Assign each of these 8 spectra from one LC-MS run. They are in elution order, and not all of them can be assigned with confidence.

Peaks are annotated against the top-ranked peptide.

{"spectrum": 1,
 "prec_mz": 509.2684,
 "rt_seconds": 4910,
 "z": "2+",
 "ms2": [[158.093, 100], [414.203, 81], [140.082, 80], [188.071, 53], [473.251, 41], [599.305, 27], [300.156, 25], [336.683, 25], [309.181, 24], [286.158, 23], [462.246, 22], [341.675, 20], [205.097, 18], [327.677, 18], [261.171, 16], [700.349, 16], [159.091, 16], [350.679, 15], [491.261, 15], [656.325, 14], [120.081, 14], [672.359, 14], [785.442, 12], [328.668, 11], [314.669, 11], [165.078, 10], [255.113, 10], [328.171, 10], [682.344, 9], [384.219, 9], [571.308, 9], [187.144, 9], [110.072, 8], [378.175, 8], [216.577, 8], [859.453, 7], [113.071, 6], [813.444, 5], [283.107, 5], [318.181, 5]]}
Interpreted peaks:
  205.10 y1
  318.18 y2
  859.45 y6
  462.25 b4
  599.31 b5
  300.16 b5²⁺
  700.35 b6
  350.68 b6²⁺
  682.34 b6-H2O
  341.68 b6-H2O²⁺
  571.31 a5
  672.36 a6
  110.07 imm. H
  120.08 imm. F
  159.09 imm. W
ID: GTFRHTLW
Confidence: 0.90
Modified residues: none | Formula: C48H68N14O11 | Theoretical neutral mass: 1016.5192 Da | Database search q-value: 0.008

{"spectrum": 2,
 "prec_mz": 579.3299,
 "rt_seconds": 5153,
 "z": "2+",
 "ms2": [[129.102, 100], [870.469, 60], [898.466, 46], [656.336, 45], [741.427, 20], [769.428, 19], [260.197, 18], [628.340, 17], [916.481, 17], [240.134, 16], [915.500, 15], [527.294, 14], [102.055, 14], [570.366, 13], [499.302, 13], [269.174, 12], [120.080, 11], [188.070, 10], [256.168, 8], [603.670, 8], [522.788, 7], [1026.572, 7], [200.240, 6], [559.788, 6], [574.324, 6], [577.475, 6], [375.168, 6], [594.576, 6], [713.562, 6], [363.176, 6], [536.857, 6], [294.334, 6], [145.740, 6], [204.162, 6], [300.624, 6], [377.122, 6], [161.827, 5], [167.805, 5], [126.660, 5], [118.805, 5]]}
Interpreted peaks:
  260.20 y2
  527.29 b4
  656.34 b5
  769.43 b6
  898.47 b7
  1026.57 b8
  870.47 y7-H2O
  499.30 a4
  628.34 a5
  741.43 a6
  102.06 imm. E
ID: RLQEELEKL
Confidence: 0.90
Modified residues: none | Formula: C50H88N14O17 | Theoretical neutral mass: 1156.6452 Da

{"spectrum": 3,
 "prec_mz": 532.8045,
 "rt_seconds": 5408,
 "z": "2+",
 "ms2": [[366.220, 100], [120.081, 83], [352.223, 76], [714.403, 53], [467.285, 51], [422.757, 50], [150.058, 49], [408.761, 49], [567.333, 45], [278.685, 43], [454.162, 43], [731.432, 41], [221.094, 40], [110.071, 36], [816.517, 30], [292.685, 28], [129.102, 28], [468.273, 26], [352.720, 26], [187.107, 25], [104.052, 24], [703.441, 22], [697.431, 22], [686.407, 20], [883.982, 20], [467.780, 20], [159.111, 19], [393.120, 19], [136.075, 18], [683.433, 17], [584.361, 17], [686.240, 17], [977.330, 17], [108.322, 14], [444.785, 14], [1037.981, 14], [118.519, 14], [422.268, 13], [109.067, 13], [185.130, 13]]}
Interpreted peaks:
  150.06 y1
  221.09 y2
  584.36 b5
  292.69 b5²⁺
  731.43 b6
  366.22 b6²⁺
  422.76 b7²⁺
  467.29 b4-H2O
  468.27 b4-NH3
  567.33 b5-NH3
  714.40 b6-NH3
  185.13 int LA
  104.05 imm. M
  120.08 imm. F
ID: RRATVFLAM
Confidence: 0.85
Competing matches: anything else, probability 0.15
Modified residues: none | Formula: C47H81N15O11S | Theoretical neutral mass: 1063.5961 Da | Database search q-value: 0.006

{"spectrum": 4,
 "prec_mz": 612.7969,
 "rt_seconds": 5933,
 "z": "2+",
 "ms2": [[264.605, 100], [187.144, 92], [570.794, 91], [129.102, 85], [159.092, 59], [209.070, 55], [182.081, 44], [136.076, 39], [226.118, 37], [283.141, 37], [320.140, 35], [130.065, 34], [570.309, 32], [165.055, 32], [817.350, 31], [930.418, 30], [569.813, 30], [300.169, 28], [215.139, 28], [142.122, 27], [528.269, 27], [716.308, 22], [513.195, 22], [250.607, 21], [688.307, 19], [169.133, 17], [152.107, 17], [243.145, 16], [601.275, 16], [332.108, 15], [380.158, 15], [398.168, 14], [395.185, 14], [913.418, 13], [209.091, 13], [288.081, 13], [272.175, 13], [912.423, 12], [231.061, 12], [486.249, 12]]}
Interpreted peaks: none
ID: none found

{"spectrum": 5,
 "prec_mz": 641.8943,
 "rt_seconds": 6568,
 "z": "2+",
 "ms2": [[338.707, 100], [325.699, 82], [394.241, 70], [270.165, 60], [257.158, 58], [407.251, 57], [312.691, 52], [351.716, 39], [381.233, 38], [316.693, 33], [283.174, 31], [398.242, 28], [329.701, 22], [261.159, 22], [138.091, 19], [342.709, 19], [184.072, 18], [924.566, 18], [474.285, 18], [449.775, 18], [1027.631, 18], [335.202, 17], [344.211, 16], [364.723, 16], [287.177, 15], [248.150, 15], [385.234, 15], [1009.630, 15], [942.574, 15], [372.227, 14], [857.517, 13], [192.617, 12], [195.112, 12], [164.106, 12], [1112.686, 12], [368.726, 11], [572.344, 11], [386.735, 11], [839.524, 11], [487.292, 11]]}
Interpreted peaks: none
ID: not identified

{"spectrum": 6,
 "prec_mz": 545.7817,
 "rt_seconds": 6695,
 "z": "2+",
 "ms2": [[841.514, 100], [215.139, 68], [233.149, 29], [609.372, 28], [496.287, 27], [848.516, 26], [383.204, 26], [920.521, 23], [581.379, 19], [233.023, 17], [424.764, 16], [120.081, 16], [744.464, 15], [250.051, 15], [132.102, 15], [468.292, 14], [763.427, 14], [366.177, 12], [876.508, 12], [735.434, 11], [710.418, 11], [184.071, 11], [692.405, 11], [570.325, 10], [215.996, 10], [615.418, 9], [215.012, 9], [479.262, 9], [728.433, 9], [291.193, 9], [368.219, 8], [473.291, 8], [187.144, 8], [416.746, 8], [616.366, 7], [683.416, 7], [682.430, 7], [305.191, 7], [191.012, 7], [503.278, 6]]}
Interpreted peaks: none
ID: unassigned

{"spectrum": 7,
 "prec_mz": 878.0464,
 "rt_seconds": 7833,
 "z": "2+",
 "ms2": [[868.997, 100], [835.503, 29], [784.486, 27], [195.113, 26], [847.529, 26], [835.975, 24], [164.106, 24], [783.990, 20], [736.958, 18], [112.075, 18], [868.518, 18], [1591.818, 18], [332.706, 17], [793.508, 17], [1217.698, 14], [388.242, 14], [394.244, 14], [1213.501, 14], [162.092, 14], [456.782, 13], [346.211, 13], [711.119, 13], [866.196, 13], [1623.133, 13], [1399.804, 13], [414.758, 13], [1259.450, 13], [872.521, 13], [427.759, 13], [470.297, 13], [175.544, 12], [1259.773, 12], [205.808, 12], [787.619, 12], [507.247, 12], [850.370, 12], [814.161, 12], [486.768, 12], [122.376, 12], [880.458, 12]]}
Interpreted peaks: none
ID: unassigned

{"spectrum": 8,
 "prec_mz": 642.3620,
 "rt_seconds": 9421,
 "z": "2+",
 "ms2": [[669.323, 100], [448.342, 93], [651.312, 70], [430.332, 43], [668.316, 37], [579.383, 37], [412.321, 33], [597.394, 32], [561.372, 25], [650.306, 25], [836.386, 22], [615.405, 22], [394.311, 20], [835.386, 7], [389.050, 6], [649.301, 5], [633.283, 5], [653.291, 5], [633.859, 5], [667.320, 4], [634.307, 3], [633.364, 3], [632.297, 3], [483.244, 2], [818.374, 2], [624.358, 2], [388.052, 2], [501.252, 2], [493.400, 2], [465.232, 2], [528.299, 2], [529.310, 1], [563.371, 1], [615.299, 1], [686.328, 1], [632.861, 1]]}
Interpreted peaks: none
ID: no reliable match

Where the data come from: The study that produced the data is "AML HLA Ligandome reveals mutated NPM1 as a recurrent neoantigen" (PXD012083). Origin (species): Homo sapiens. Sample details: material: peripheral blood mononuclear cells; clinical group: acute myeloid leukemia; extract: HLA-bound peptides (immunoprecipitation). The peptides under study were measured in the absence of a protease digestion step. Fragmentation was carried out by HCD.